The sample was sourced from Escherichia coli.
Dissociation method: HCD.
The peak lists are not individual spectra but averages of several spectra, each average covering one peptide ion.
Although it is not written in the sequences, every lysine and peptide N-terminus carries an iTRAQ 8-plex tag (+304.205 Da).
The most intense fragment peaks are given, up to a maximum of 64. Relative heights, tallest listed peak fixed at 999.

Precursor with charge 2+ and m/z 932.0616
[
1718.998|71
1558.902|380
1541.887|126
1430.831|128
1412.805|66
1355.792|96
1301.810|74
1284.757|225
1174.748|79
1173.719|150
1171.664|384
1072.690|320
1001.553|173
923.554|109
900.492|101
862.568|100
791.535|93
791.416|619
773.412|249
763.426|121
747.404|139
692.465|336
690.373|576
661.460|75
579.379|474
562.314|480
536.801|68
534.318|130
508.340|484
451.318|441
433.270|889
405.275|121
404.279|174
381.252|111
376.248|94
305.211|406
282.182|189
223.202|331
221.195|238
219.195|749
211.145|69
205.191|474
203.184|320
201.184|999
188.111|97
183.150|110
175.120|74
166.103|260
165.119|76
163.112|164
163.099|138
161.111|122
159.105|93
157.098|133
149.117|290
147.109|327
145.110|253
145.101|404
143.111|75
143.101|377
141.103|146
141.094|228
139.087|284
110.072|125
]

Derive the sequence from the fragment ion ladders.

Precursor at m/z 932.0616 and 2+, hence neutral mass 1862.109 Da.

y fragments, read from the C-terminus, starting with one water and one proton (19.018):
y1 451.318: +432.300 = K(+304.21)
y2 508.340: +57.022 = G
y3 579.379: +71.039 = A
y4 692.465: +113.086 = L/I
y5 791.535: +99.070 = V
y6 862.568: +71.033 = A
y8 1072.690: +210.122 = possibly L/I + P
y10 1301.810: +229.120 = possibly Q + T
End of the y ladder to MH+: 561.31 = possibly A + W, or E + Q, after taking off the terminal +304.21

b ladder (N-terminus first), start = proton (1.007):
b1 433.270: +432.263 = Q with the terminal +304.21
b2 562.314: +129.044 = E
b3 690.373: +128.059 = Q
b4 791.416: +101.043 = T
b6 1001.553: +210.137 = possibly L/I + P
b8 1171.664: +170.111 = possibly A + V, or G + L/I
b9 1284.757: +113.093 = L/I
b10 1355.792: +71.035 = A
b11 1412.805: +57.013 = G
From the last b ion up to MH+ less water: 432.30 = K(+304.21)

The steps fix QEQT<gap 210.137>AVLAGK, where a mass stands for residues that they leave open. Each L may be isoleucine.

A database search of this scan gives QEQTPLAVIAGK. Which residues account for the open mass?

PL weighs 210.137, for the gap of 210.137.
Total: 1862.109 Da calculated, 1862.109 Da from the precursor.

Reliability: very high
Ion assignments:
ion	m/z
int PL-CO	183.150
int PL	211.145
int PLA	282.182
intact tag	305.211
int PLAV	381.252
a1	405.275
b1	433.270
y1	451.318
y2	508.340
a2	534.318
b2	562.314
y3	579.379
b3	690.373
y4	692.465
a4	763.426
b4-H2O	773.412
b4	791.416
y5	791.535
y6	862.568
parent-NH3^2	923.554
b6	1001.553
y8	1072.690
b8	1171.664
b9	1284.757
y10	1301.810
b10	1355.792
b11	1412.805
y11	1430.831